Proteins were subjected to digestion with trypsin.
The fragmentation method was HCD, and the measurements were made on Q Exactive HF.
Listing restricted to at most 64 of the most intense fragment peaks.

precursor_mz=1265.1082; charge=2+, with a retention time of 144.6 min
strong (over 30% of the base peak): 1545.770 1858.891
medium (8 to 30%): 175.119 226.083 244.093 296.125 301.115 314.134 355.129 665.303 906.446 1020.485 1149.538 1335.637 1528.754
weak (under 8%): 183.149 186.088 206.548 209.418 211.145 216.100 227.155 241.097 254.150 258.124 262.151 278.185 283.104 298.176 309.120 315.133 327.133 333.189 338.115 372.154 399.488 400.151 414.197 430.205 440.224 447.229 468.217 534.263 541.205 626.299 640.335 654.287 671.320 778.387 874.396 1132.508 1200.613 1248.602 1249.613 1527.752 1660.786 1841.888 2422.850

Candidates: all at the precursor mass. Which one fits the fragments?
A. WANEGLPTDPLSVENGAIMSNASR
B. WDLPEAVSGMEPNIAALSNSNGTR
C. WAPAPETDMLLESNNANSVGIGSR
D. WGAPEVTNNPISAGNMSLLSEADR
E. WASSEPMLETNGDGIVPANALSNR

WANEGLPTDPLSVENGAIMSNASR, option A. Matched fragment ions of the b and y series: 17 for A, 4 for B, 3 for C, 1 for D and 3 for E.

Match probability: 0.99
Ions assigned:
- y_15, 1545.770
- y_18, 1858.891
- internal NEG, 301.115
- y_11, 1149.538
- y_13, 1335.637
- internal PTD, 314.134
- y_10, 1020.485
- internal NE, 244.093
- y_1, 175.119
- y_9, 906.446
- y_6, 665.303
- y_15-17, 1528.754
- internal PTD-18, 296.125
- internal NE-18, 226.083
- internal AN, 186.088
- b_5-17, 541.205
- b_6-17, 654.287
- b_2, 258.124
- y_16, 1660.786
- internal NEG-18, 283.104
- internal ANEG, 372.154
- y_12 M+1, 1249.613
- y_5, 534.263
- y_7, 778.387
- internal LP-28, 183.149
- internal LP, 211.145
- y_12, 1248.602
- y_18-17, 1841.888
- y_15-18, 1527.752
- y_4, 447.229
- internal ANE, 315.133
- internal NEGL, 414.197
- y_2, 262.151
- b_6, 671.320
- y_4-17, 430.205
- y_3, 333.189
- internal PLSVEN, 640.335
- y_11-17, 1132.508
- internal NE-28, 216.100
- internal PLS, 298.176